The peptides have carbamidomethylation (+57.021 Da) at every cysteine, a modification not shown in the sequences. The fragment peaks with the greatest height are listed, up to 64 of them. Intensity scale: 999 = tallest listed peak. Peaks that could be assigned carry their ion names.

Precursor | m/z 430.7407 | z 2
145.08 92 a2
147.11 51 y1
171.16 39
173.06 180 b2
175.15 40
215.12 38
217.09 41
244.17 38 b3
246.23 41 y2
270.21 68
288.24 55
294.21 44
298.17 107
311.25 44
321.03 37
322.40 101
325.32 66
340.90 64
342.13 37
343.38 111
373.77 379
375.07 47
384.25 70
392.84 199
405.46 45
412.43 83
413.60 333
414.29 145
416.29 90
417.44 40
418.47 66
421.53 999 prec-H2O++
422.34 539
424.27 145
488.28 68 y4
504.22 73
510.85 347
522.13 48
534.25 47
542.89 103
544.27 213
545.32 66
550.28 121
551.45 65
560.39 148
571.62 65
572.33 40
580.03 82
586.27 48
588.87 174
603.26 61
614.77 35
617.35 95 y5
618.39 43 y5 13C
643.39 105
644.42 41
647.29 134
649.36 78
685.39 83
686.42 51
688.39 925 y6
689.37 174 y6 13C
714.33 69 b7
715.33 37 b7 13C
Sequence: TAAEIEVK
Estimated confidence: 98%
Modifications: none | Elemental formula: C37H65N9O14 | Theoretical neutral mass: 859.4651 Da | Error: +2.0 ppm | Stretches of unproven order: T1-A2, I5-E6

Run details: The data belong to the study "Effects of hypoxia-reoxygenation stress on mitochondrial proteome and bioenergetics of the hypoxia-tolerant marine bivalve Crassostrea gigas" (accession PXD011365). The biological source of the sample is Magallana gigas. Sample conditions: material: gill mitochondria; extract: phosphoprotein-enriched mitochondrial proteins. Protease used: trypsin. Low-resolution MS/MS; allow 0.5 m/z on fragment masses.